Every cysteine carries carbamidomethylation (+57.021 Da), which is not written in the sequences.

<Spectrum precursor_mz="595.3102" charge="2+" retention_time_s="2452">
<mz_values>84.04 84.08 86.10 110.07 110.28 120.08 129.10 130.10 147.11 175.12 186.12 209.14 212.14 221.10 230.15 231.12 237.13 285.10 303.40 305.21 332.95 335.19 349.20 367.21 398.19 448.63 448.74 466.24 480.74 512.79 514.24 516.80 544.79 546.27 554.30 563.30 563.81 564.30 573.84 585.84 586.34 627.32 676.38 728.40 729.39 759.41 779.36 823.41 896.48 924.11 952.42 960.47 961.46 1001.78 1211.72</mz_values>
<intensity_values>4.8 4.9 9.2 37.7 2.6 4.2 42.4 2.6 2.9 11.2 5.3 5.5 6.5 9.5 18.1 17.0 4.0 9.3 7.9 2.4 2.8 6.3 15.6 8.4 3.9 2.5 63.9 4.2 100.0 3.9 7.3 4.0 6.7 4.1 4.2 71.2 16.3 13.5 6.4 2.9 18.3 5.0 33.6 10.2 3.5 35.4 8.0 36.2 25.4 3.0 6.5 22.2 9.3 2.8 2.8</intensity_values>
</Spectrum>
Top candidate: TKHM[+15.9949]LPSGFR
Confidence in the match: 99%
Mods: oxidation on M4
Formula: C52H84N16O14S
Mass error: -1.3 ppm
Share of listed intensity explained: 70%
Bond coverage: 7 of 9
Protein match: Large ribosomal subunit protein eL32 (RPL32, P62910)
Position in protein: 66-75
Taxon: Homo sapiens
Stretches of unproven order: S7-F9
Peak identities: 480.74 [y8^2]; 563.30 [y5]; 448.74 [y8-64^2]; 110.07 [Imm-H]; 823.41 [y7]; 759.41 [y7-64]; 676.38 [y6]; 896.48 [y8-64]; 960.47 [y8]; 230.15 [b2]; 349.20 [b3-18]; 175.12 [y1]; 285.10 [int. HM[+15.9949]]; 86.10 [Imm-L/I]; 367.21 [b3]; 514.24 [b4]; 544.79 [y9^2]; 212.14 [b2-18]; 627.32 [b5]; 84.08 [Imm-K-17]; 466.24 [y4]; 120.08 [Imm-F]; 546.27 [y5-17]; 512.79 [y9-64^2]; 398.19 [int. HM[+15.9949]L]

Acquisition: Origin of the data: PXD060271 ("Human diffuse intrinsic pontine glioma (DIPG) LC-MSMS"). Organism of origin: Homo sapiens. Sample conditions: material: cells; extract: anti-Flag immunoprecipitation. The enzyme used for digestion was trypsin. The mass spectrometer used was Q Exactive HF, with HCD as the fragmentation method.